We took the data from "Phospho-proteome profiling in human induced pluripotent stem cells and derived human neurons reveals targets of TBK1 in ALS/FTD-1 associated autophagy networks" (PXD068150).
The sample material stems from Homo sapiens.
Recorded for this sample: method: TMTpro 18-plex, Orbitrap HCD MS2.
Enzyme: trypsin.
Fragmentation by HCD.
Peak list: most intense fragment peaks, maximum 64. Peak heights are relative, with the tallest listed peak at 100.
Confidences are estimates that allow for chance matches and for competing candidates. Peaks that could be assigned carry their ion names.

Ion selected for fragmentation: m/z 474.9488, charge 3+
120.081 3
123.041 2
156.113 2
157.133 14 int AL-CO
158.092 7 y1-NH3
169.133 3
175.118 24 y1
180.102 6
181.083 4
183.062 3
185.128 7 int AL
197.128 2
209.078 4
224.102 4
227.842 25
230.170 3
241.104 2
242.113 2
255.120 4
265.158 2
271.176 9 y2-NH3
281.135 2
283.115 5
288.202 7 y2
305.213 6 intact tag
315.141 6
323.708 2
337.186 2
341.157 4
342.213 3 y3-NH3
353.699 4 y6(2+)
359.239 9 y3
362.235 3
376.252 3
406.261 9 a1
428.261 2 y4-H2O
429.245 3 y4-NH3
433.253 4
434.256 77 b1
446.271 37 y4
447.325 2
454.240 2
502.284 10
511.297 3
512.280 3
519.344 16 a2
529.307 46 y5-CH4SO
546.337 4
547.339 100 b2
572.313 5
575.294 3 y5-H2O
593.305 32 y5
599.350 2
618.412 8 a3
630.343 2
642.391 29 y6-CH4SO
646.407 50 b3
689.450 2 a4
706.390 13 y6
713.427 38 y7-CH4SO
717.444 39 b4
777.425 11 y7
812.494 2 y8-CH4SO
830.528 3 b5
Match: [TMTpro]-ELVALM[Oxidation]SAIR 99%
Modifications: a TMTpro tag on the N-terminus and oxidation on M6
Molecular formula: C56[13C]7H112N14[15N]2O18S
Mass error: +0.6 ppm
Explained intensity: 81%
Protein: Leukotriene A-4 hydrolase (LTA4H, P09960)
Protein's organism: Homo sapiens
Residues whose order the peaks leave open: none